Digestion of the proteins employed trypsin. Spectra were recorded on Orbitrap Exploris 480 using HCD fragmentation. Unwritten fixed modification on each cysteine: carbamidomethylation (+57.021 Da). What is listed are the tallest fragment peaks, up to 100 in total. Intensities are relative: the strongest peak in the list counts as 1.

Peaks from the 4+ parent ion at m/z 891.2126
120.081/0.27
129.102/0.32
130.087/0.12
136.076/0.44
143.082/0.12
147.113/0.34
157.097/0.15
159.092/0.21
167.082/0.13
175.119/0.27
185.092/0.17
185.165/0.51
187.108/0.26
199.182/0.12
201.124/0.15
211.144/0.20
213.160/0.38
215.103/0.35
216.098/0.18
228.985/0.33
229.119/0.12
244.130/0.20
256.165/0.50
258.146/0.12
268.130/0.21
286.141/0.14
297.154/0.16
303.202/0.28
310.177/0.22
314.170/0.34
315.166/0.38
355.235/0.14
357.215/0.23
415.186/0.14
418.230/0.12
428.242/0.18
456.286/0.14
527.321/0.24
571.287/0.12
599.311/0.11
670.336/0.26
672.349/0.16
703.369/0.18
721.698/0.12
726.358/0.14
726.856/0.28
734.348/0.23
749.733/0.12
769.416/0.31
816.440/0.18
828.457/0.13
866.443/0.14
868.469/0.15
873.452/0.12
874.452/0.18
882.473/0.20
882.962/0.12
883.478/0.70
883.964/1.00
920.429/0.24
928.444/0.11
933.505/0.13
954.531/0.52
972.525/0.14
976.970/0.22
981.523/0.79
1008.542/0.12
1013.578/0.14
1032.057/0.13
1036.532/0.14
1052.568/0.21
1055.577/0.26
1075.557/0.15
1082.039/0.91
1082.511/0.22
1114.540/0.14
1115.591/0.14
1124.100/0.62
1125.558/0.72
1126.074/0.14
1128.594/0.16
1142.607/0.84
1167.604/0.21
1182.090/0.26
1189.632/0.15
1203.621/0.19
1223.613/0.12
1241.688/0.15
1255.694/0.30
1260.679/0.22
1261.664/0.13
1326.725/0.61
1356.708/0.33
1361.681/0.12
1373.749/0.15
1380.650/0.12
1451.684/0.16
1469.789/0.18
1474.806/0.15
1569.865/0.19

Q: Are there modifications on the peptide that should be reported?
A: Yep: deamidation on N33.

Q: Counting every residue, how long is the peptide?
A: A total of 36 residues.

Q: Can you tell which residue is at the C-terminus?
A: K, lysine.

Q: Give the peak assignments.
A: y1-H2O at 129.102, y1-NH3 at 130.087, Y immonium at 136.076, b2 at 143.082, y1 at 147.113, b3 at 256.165, internal VGT at 258.146, internal DAV at 286.141, y3 at 303.202, y6-NH3 2+ at 315.166, b4 at 355.235, internal VVGT at 357.215, internal VEDA at 415.186, y4 at 418.230, b6 at 599.311, b7 at 670.336, y7 at 703.369, y22 3+ at 749.733, b8 at 769.416, y8 at 816.440, b9 at 868.469, y35 4+ at 873.452, y19-H2O 2+ at 972.525, y19 2+ at 981.523, b11-H2O at 1008.542, y20 2+ at 1032.057, y10 at 1052.568, y21 2+ at 1075.557, y22-NH3 2+ at 1115.591, y22 2+ at 1124.100, y23 2+ at 1167.604, y11 at 1189.632, y12 at 1260.679, y13-NH3 at 1356.708, y13 at 1373.749

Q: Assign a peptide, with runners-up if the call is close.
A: AALVEDAVVGTMASPSTPGTAYVLAHHVLGEVN[Deamidated]GVK
P(correct): 98%